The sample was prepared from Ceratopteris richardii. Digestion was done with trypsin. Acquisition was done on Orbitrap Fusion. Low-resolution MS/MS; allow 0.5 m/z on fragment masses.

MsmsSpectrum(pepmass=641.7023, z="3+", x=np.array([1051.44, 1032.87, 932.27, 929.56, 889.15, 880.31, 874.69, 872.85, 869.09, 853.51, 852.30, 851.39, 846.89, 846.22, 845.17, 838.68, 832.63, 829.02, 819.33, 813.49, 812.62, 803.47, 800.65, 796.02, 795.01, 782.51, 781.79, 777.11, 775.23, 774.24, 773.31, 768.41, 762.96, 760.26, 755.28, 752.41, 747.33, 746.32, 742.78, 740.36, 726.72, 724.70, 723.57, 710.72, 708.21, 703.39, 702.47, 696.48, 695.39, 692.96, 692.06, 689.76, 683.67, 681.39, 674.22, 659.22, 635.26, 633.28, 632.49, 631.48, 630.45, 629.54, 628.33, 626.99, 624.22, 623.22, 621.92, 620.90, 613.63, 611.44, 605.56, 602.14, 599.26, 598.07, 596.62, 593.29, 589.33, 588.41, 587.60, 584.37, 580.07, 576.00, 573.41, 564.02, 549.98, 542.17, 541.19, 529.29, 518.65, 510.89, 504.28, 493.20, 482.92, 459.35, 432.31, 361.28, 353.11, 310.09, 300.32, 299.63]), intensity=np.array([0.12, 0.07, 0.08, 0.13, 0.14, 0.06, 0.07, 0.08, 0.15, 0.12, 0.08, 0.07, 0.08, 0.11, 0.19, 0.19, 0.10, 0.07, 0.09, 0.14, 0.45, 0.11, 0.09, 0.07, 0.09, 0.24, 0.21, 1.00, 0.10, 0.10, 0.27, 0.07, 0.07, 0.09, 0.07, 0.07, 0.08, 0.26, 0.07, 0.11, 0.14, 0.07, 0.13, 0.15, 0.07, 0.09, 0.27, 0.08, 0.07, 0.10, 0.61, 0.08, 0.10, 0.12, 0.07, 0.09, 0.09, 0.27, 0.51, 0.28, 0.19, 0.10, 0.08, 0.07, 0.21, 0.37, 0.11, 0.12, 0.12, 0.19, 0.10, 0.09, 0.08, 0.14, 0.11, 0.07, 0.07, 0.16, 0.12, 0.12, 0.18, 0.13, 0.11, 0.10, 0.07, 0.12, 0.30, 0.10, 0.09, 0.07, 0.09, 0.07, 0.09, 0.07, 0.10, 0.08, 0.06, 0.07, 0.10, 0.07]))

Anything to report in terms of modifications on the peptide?
No.

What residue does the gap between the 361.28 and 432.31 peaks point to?
Gap 71.03: alanine (A), residue mass 71.04.

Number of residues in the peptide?
21 residues.

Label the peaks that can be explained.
{"y3 +LTK": 361.28, "y4 +A": 432.31, "y6 +QA": 631.48, "y7 +A": 702.47, "y8 +A": 773.31, "y10 +GV": 929.56, "y15++": 692.06, "y17++ +GL": 777.11, "y18++ +A": 812.62, "y19++ +I": 869.09, "b6": 541.19, "b12": 1051.44, "b13++ +V": 576.00, "b14++ +A": 611.44, "b17++ +AQA": 746.32, "b19++ +AL": 838.68, "b20++ +T": 889.15, "b4-H2O": 353.11, "b6 iso1": 542.17, "y7 iso1": 703.39, "y8 iso1": 774.24}

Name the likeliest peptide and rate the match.
ADIAGLPATALGVAAQAALTK, 0.99

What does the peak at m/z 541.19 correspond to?
m/z 541.19, ion b6, the first 6 residues (ADIAGL), charge 1+.

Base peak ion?
m/z: 777.11 | Ion: y17++ | Description: the last 17 residues (GLPATALGVAAQAALTK), charge 2+